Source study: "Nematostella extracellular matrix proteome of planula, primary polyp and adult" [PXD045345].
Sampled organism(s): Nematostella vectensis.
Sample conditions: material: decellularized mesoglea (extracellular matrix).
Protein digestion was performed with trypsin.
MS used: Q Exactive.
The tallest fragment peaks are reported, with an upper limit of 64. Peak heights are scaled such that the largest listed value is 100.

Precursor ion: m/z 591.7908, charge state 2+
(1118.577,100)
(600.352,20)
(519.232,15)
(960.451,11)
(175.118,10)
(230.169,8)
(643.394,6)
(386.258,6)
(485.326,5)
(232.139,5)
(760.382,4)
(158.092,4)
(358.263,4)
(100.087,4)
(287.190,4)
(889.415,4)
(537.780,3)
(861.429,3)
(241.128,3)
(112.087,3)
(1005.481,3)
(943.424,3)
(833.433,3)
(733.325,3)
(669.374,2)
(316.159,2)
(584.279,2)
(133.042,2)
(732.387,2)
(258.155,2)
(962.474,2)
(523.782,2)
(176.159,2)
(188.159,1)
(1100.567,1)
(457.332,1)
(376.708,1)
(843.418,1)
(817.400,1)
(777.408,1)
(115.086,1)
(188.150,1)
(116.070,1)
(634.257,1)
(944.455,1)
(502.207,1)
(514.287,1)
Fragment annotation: 175.118 is y1; 287.190 is b1; 386.258 is b2; 485.326 is b3; 600.352 is b4; 760.382 is b5; 861.429 is b6; 158.092 is y1-NH3; 258.155 is y2-CH4SO; 519.232 is y4-CH4SO; 634.257 is y5-CH4SO; 733.325 is y6-CH4SO; 843.418 is b6-H2O; 358.263 is a2; 457.332 is a3; 732.387 is a5; 833.433 is a6; 112.087 is R-NH3 immonium; 133.042 is C(cam) immonium; 230.169 is whole tag
Interpretation: [TMT6plex]-GVVDC[Carbamidomethyl]TM[Oxidation]R (almost certain)
Modified residues: a TMT 6/10/11-plex tag on the N-terminus, carbamidomethylation on C5 and oxidation on M7 | Elemental formula: C44[13C]4H84N13[15N]O16S2 | Calculated monoisotopic mass: 1181.5736 Da | Precursor error: -5.5 ppm | Intensity explained: 38% | Bonds covered: 7 of 7 | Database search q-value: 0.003 | Source protein: ADP/ATP translocase (NEMVEDRAFT_v1g246069, A7SLQ2) | Position in protein: 56-63 | Measured neutral mass: 1181.567 Da | Order not shown by the fragments: none